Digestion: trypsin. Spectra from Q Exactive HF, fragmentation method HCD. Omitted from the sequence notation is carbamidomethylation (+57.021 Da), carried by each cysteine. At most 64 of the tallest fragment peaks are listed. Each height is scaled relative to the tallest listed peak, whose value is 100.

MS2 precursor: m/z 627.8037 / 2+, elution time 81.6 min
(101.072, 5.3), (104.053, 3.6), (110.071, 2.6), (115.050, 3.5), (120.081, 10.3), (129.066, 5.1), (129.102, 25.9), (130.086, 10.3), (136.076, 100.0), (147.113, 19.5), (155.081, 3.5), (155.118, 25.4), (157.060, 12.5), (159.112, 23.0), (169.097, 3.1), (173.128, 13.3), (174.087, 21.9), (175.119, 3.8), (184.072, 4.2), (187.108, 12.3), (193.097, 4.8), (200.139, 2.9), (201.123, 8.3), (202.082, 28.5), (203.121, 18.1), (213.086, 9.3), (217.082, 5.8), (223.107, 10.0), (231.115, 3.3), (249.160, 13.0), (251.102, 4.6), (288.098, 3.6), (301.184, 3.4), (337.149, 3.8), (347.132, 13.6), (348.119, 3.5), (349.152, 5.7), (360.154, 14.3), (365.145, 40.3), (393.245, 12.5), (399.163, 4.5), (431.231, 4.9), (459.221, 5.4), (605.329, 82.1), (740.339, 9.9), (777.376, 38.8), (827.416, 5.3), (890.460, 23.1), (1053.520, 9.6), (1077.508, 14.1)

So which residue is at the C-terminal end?
That is lysine (K).

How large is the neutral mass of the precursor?
It is 1253.593 Da, since (m/z − 1.00728) × 2 gives that value.

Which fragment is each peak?
147.113 [y1+], 393.245 [y3+], 605.329 [y5+], 777.376 [y7+], 890.460 [y8+], 1053.520 [y9+], 202.082 [b2+], 365.145 [b3+], 129.102 [y1-H2O+], 130.086 [y1-NH3+], 184.072 [b2-H2O+], 347.132 [b3-H2O+], 348.119 [b3-NH3+], 174.087 [a2+], 337.149 [a3+], 213.086 [int(DP)], 223.107 [int(SY-CO)], 251.102 [int(SY)], 360.154 [int(PDF)], 459.221 [int(PDFV)], 120.081 [imm(F)], 136.076 [imm(Y)]

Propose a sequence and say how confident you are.
NSYLGDPDFVK [high, 99%]